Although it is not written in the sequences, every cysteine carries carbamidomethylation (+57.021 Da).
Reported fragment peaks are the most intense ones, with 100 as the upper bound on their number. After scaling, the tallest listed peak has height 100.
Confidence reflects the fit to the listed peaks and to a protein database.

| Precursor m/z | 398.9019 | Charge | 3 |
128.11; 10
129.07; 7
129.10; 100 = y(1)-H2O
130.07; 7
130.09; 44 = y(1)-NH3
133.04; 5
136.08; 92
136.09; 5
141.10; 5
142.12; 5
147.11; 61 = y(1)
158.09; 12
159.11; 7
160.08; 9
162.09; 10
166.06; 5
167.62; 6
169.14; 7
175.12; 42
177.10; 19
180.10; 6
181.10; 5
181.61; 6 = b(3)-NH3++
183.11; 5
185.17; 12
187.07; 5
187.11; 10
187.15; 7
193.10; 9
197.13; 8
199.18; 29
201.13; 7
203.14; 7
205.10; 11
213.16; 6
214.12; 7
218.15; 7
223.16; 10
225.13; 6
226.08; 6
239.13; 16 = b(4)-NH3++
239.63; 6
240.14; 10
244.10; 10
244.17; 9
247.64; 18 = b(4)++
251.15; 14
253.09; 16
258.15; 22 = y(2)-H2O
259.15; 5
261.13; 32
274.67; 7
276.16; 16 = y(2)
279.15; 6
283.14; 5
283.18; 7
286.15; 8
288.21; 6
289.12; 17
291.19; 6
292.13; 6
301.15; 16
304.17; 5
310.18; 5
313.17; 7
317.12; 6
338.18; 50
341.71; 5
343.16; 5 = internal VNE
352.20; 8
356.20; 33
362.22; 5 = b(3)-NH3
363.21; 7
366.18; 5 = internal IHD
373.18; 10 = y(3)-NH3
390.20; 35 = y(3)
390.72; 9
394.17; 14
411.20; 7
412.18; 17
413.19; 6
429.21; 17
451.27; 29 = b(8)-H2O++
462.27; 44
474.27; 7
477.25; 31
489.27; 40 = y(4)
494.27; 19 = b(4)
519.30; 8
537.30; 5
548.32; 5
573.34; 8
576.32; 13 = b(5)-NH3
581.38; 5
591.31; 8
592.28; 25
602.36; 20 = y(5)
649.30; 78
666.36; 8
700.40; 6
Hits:
* KIHDVLVNEK | 99%
Modified residues: none
Formula: C53H91N15O16
Monoisotopic mass: 1193.6768 Da
Error: +5.9 ppm
Share of listed intensity explained: 31%
Bond coverage: 6 of 9
Species: Bombyx mori
Neutral mass: 1193.684 Da

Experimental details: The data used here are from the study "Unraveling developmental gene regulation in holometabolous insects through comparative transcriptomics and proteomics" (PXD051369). Sample species: Bombyx mori. Sample details: material: whole animal; time: egg, freshly laid (white); stage: egg. Enzyme: trypsin. Fragment spectra were generated by HCD and measured on Orbitrap Exploris 480.